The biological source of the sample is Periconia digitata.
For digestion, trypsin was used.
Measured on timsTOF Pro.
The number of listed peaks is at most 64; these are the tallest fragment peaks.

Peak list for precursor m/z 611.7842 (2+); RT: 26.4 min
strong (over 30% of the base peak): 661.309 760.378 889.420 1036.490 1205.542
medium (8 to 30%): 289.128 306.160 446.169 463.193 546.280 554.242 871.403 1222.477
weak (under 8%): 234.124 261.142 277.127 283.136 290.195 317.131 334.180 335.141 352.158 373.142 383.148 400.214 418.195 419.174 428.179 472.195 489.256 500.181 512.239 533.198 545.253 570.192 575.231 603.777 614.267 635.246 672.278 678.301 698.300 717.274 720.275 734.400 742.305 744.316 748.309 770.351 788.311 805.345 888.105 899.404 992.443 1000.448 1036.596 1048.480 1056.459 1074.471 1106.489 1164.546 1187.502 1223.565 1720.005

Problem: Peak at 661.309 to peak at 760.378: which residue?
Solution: The peaks are 99.069 apart, matching valine (V) with residue mass 99.068.

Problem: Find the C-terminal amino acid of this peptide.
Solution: It is lysine (K).

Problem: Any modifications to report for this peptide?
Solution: No, none to report.

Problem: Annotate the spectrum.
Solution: 306.160 is a2, 400.214 is y4-18, 463.193 is b3, 546.280 is y6, 661.309 is y7, 760.378 is y8, 805.345 is b7, 871.403 is y9-18, 889.420 is y9, 1036.490 is y10

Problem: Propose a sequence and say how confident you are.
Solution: WFEVDGAEAAK (secure)

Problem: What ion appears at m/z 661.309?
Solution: m/z 661.309 is due to y7, that is, the last 7 residues (DGAEAAK), charge 1+.

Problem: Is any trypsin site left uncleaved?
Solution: There are none.

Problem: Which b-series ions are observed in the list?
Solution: b3 and b7.